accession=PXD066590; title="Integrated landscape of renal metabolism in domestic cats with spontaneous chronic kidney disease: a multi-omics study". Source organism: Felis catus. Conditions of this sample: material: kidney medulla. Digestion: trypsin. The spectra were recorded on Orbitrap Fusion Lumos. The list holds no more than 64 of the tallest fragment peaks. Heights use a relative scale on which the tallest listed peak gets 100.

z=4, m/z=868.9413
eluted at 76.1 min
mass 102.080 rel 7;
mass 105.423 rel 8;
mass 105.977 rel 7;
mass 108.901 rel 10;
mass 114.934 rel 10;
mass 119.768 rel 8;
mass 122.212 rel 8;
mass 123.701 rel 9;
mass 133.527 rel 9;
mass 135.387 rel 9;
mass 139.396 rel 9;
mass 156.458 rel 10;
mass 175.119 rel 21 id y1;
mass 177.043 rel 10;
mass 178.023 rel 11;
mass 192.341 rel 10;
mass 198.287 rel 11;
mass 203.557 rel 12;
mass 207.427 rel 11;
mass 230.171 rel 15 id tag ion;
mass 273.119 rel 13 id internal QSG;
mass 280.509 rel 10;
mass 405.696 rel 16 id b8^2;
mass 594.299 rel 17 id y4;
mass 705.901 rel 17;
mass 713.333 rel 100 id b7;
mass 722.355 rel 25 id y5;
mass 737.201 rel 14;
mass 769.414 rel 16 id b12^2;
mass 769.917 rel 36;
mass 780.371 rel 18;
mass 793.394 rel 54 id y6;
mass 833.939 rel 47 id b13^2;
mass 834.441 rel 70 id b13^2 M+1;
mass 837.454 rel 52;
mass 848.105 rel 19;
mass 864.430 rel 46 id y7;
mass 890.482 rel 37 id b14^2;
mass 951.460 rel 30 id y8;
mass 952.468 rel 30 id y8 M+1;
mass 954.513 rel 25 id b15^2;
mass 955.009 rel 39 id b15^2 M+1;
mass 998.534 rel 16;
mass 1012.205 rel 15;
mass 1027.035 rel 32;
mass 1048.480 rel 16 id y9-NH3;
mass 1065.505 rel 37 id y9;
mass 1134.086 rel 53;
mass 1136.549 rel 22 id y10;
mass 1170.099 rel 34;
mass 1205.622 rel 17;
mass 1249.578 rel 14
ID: RQGGQADPLQK[+229.1629]EELQSGVDAANSAAQQYQR (confidence 0.90)
Modifications: a TMT 6/10/11-plex tag on K11 | Formula: C141[13C]4H235N46[15N]O52 | Precursor mass error: +1.9 ppm | Matched intensity: 57% | Cleavages seen: 14 of 29 | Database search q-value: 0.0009 | Species: Felis catus | Precursor neutral mass: 3471.736 Da